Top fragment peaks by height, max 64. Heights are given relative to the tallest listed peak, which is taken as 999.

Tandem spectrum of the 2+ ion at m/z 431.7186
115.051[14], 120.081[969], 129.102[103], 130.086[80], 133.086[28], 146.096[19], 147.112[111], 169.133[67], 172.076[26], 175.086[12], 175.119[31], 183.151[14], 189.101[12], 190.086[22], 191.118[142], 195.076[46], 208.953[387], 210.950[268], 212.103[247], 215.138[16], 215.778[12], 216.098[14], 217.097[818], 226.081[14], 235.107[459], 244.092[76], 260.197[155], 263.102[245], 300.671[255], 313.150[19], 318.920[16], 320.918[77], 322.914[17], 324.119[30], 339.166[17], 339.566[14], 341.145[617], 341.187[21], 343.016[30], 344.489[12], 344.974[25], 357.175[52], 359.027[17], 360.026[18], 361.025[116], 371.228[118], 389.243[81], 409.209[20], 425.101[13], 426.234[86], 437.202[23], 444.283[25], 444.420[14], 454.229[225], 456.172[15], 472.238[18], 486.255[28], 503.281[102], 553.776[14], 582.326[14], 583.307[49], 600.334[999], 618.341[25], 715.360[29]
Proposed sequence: FDPNEIK
Confidence: almost certain
Modified residues: none | Precursor mass error: -0.7 ppm | Explained intensity: 66% | Source protein: Large ribosomal subunit protein uL11 (RPL12, P30050) | Observed mass: 861.423 Da | Stretches of unproven order: none
Ions assigned: y1+ +K at 147.112, y2+ +I at 260.197, y3+ +E at 389.243, y4+ +N at 503.281, y5+ +P at 600.334, y5++ at 300.671, y6+ +D at 715.360, b2+ +FD at 263.102, y1-H2O+ at 129.102, y1-NH3+ at 130.086, y3-H2O+ at 371.228, y4-NH3+ at 486.255, y5-H2O+ at 582.326, y5-NH3+ at 583.307, a2+ at 235.107, internal-PN at 212.103, internal-NE-CO at 216.098, internal-NE-H2O at 226.081, internal-NE at 244.092, internal-NEI-H2O at 339.166, internal-PNE at 341.145, internal-NEI at 357.175, internal-PNEI at 454.229, internal-DPNE at 456.172, imm(F) at 120.081

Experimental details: The sample analysed here came from Homo sapiens. For digestion, trypsin was used. Tandem mass spectra were obtained by HCD.